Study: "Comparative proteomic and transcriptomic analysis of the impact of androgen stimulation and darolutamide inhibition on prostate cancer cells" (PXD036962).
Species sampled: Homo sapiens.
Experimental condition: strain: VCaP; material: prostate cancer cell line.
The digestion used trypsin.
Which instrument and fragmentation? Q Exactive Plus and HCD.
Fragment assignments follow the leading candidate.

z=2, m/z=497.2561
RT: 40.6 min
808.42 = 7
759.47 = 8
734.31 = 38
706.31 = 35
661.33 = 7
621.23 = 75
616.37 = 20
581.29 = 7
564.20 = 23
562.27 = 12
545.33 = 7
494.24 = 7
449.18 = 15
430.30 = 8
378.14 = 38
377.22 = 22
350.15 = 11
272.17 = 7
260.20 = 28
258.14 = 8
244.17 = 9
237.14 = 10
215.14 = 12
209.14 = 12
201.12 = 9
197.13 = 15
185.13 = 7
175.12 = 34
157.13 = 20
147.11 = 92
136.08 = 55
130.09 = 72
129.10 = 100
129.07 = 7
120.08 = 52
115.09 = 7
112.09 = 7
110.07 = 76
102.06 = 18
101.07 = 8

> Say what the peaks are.
101.07 imm Q, 102.06 imm E, 110.07 imm H, 129.10 y(1)-H2O, 130.09 y(1)-NH3, 147.11 y(1), 260.20 y(2), 350.15 a(3), 377.22 y(7)²⁺, 378.14 b(3), 430.30 y(4), 449.18 b(4), 545.33 y(5), 564.20 b(5), 616.37 y(6), 621.23 b(6), 706.31 a(7), 734.31 b(7)

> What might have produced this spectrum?
1) [Gln->pyro-Glu]-QEHADGLLK	99%

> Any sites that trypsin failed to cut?
No missed cleavages.

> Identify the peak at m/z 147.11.
The ion y(1) accounts for m/z 147.11: the last residue (K), charge 1+.

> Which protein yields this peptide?
Probable ATP-dependent RNA helicase DDX46 (DDX46, Q7L014), residues 629 to 637.